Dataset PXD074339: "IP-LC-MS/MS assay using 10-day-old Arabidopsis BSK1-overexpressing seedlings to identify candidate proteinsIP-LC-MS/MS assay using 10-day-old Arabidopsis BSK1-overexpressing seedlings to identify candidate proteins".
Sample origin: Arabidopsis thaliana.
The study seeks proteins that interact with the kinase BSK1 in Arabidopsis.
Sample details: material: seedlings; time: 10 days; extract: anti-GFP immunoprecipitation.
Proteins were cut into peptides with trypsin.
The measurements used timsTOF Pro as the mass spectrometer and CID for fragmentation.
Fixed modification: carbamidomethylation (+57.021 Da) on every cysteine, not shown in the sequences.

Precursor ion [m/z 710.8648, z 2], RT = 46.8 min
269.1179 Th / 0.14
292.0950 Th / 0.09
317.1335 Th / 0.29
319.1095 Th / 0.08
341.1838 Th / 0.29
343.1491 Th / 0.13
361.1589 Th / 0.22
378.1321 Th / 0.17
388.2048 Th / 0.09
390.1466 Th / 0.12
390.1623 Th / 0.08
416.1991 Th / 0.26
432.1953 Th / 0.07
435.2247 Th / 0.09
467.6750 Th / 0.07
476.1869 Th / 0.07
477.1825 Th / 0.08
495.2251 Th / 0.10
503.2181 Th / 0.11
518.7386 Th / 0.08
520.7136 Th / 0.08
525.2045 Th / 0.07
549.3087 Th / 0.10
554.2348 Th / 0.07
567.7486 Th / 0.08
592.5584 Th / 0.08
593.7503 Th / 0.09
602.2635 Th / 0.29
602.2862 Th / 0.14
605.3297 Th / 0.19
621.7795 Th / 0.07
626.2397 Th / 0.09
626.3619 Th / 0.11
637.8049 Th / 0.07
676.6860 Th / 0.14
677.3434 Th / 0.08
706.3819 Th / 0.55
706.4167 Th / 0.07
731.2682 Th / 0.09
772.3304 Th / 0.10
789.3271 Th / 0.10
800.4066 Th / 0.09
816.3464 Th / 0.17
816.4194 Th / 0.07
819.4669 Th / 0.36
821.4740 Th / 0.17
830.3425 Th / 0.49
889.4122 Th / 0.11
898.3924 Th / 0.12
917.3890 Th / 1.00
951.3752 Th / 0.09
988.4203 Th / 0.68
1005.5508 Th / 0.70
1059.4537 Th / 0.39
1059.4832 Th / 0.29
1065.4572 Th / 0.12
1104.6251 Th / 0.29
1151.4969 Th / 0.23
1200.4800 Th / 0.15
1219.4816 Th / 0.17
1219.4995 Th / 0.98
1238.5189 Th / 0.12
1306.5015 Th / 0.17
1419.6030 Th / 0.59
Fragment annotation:
317.1335  b3
388.2048  a4
416.1991  b4
435.2247  y5
602.2862  b5
605.3297  y7
706.3819  y8
816.4194  b7
819.4669  y9
1005.5508  y10
1104.6251  y11
Peptide: GCVVWITGLSGSGK
Reliability: probable, 90%
Calculated mass: 1419.7180 Da | Mass error: -2.1 ppm | Bonds covered: 6 of 13 | Residues whose order the peaks leave open: G1-V3, G8-L9, S10-K14